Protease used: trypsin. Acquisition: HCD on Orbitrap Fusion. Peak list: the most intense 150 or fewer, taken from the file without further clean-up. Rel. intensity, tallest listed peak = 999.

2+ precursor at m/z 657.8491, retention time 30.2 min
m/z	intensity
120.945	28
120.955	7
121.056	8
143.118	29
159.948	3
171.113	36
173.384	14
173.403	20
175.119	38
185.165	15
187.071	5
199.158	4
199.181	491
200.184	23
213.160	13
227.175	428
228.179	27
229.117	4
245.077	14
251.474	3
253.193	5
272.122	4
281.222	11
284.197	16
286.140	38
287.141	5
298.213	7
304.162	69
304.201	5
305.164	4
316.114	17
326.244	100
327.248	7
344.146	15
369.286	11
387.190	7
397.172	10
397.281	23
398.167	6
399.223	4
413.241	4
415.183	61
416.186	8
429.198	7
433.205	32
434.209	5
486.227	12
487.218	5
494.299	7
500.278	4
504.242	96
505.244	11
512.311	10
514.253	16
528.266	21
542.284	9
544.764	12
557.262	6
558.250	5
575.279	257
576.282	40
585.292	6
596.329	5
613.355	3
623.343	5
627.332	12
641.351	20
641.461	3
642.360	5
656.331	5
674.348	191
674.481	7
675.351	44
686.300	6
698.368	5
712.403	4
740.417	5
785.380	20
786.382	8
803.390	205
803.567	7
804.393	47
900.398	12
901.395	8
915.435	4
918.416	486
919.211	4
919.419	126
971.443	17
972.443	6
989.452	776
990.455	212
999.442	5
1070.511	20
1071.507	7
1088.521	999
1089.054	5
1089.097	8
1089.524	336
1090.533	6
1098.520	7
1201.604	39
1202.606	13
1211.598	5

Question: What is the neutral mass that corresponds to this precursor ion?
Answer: 1313.684 Da, from (m/z − 1.00728) × 2.

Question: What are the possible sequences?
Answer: {"LIVADEVAAEER": "very strong, 99%"}

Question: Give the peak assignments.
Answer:
- internal VA-28, 143.12
- internal VA, 171.11
- y1, 175.12
- internal IV-28, 185.17
- internal AD, 187.07
- a2, 199.18
- a2 isotope, 200.18
- internal IV, 213.16
- b2, 227.18
- b2 isotope, 228.18
- internal EV, 229.12
- internal DE, 245.08
- internal IVA, 284.20
- internal VAD, 286.14
- internal VAD isotope, 287.14
- y2, 304.16
- y2 isotope, 305.16
- internal ADE, 316.11
- b3, 326.24
- b3 isotope, 327.25
- internal DEV, 344.15
- a4, 369.29
- b4, 397.28
- internal IVAD, 399.22
- internal VADE, 415.18
- internal VADE isotope, 416.19
- y3, 433.21
- y3 isotope, 434.21
- y4-18, 486.23
- y4-17, 487.22
- b5-18, 494.30
- y4, 504.24
- y4 isotope, 505.24
- b5, 512.31
- y10^2+, 544.76
- y5-17, 558.25
- y5, 575.28
- y5 isotope, 576.28
- a6, 613.36
- b6-18, 623.34
- b6, 641.35
- b6 isotope, 642.36
- y6, 674.35
- y6 isotope, 675.35
- b7, 740.42
- y7-18, 785.38
- y7-18 isotope, 786.38
- y7, 803.39
- y7 isotope, 804.39
- y8, 918.42
- y8 isotope, 919.42
- y9-18, 971.44
- y9-18 isotope, 972.44
- y9, 989.45
- y9 isotope, 990.46
- y10-18, 1070.51
- y10-18 isotope, 1071.51
- y10, 1088.52
- y10 isotope, 1089.52
- y10 2nd isotope, 1090.53
- y11, 1201.60
- y11 isotope, 1202.61